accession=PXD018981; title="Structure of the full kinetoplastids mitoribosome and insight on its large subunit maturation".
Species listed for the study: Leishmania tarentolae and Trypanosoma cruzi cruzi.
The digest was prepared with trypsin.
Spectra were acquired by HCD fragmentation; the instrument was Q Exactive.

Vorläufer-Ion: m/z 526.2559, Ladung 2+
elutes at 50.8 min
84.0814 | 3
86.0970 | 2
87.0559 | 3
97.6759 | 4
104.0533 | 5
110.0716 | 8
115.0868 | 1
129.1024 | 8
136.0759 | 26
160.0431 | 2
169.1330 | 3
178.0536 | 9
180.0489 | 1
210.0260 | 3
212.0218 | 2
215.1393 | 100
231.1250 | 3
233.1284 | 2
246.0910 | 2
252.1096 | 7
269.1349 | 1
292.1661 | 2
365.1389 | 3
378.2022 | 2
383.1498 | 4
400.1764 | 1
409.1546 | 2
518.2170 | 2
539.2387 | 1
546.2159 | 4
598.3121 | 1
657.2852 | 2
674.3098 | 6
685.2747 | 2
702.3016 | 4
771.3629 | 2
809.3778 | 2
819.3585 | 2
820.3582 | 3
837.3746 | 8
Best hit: YKHNMYPV [90%]
Modifications: none; Theoretical neutral mass: 1050.4957 Da; Precursor mass error: +1.5 ppm; Intensity explained: 76%; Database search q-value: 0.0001; Protein match: Uncharacterized protein (LtaPh_3224700, A0A640KQ02)
Annotated peaks:
215.1393 → y2+ +PV
378.2022 → y3+ +Y
292.1661 → b2+ +YK
674.3098 → b5+ +HNM
837.3746 → b6+ +Y
657.2852 → b5-NH3+
819.3585 → b6-H2O+
809.3778 → a6+
246.0910 → int NM
252.1096 → int HN
383.1498 → int HNM
409.1546 → int NMY
546.2159 → int HNMY
84.0814 → imm. K-NH3
87.0559 → imm. N
104.0533 → imm. M
110.0716 → imm. H
136.0759 → imm. Y